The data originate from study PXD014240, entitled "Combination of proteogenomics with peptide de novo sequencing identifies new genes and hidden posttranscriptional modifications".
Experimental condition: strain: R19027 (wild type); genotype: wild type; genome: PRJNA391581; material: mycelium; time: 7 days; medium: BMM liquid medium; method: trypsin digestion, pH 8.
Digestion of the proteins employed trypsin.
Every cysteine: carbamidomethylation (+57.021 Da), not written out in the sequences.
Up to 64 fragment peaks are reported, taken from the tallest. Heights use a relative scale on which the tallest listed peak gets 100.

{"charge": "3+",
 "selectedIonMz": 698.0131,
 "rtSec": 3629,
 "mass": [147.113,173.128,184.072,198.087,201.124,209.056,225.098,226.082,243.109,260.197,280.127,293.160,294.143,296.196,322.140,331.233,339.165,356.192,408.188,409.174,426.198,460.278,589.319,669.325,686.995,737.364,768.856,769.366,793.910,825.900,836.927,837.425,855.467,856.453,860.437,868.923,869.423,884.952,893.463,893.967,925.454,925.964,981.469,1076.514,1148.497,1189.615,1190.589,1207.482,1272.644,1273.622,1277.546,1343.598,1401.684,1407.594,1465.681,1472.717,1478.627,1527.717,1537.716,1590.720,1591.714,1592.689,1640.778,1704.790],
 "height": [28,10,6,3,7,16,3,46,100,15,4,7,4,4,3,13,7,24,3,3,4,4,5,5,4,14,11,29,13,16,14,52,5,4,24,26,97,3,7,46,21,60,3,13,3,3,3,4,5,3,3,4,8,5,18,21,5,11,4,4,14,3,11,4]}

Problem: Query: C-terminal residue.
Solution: Lysine (K).

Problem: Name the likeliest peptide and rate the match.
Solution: NQISLAEM[Oxidation]ITDRDEEALK
Match confidence: 99%

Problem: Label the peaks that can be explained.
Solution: 243.11 b2 | 226.08 b2-NH3 | 147.11 y1 | 868.92 y15^2 | 860.44 y7 | 356.19 b3 | 1472.72 y13-CH4SO | 925.45 y16^2 | 1465.68 y12 | 260.20 y2 | 836.93 y15-CH4SO^2 | 1076.51 y9 | 331.23 y3 | 768.86 y13^2 | 1401.68 y12-CH4SO | 893.46 y16-CH4SO^2 | 339.17 b3-NH3 | 589.32 y5 | 1272.64 y11-CH4SO | 426.20 b4-NH3 | 460.28 y4 | 225.10 b2-H2O | 1189.62 y10

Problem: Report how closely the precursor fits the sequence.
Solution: Calc. m/z 698.0124, error +1.0 ppm.